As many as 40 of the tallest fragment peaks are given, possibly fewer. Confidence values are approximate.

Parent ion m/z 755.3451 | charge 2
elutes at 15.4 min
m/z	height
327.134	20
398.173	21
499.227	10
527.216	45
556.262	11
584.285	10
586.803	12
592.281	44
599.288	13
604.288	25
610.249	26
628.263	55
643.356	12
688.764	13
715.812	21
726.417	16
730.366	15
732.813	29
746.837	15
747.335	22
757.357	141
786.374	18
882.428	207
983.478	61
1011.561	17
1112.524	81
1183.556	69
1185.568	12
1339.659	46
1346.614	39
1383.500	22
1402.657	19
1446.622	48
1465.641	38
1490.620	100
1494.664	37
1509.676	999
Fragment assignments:
- y7, 882.428
- y8, 983.478
- y9, 1112.524
- y10, 1183.556
- y10^2+, 592.281
- y11, 1346.614
- b2, 327.134
- b3, 398.173
- b4, 527.216
- b5, 628.263
- b5-H2O, 610.249
- prec-NH3^2+, 746.837
- prec, 1509.676
- prec-NH3^2+ 13C, 747.335
Possible sequences:
1. YYAETPDVMQHR [90%]
Backbone bonds with an ion: 5 of 11; Residues whose order the peaks leave open: P6-R12

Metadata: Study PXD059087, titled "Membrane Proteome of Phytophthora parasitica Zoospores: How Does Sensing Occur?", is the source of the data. Organism of origin: Phytophthora nicotianae. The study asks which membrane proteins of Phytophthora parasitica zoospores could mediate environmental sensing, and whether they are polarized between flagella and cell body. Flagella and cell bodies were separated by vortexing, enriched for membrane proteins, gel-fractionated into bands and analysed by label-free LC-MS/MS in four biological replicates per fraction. Sample details: material: zoospore flagella membrane fraction; time: zoospore stage; medium: V8 liquid medium, then 2% water agar for 7 days, zoospores released in water; extract: membrane-enriched (Mem-PER), SDS-PAGE gel band in-gel tryptic digest. Proteins were subjected to digestion with trypsin. Mass spectrometer used: timsTOF Pro.